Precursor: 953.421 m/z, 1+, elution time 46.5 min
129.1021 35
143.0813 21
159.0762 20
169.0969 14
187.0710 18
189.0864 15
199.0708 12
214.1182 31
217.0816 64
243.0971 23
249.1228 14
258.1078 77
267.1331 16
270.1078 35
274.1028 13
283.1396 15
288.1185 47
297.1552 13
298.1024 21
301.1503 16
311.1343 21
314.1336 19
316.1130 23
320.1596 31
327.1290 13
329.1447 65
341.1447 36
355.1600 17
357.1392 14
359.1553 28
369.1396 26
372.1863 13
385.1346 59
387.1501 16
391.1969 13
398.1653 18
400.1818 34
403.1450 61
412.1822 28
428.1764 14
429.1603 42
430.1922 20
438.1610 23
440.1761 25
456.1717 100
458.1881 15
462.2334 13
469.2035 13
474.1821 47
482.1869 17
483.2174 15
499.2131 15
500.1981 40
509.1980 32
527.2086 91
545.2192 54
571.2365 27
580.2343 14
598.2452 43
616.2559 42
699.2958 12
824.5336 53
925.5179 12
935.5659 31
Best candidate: SEADAAAATF (confidence 0.99)
Calculated mass: 952.4138 Da
From protein: Galactose-1-phosphate uridylyltransferase (GALT, P07902)
Taxon: Homo sapiens
Annotation: 267.1331 [y2 +TF], 217.0816 [b2 +SE], 288.1185 [b3 +A], 403.1450 [b4 +D], 474.1821 [b5 +A], 545.2192 [b6 +A], 616.2559 [b7 +A], 249.1228 [y2-H2O], 320.1596 [y3-H2O], 391.1969 [y4-H2O], 462.2334 [y5-H2O], 456.1717 [b5-H2O], 527.2086 [b6-H2O], 598.2452 [b7-H2O], 189.0864 [a2], 214.1182 [int(AAA)], 258.1078 [int(ADA)], 298.1024 [int(EAD-H2O)], 316.1130 [int(EAD)], 329.1447 [int(ADAA)], 387.1501 [int(EADA)]

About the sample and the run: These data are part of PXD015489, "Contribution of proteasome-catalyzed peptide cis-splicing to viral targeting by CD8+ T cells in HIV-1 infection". organism=Homo sapiens. Sample details: strain: C8166; material: T cell line cells; treatment: uninfected; extract: HLA class I-bound peptides (W6/32 immunoprecipitation). No protease was used to prepare these peptides. Spectra from Orbitrap Fusion Lumos.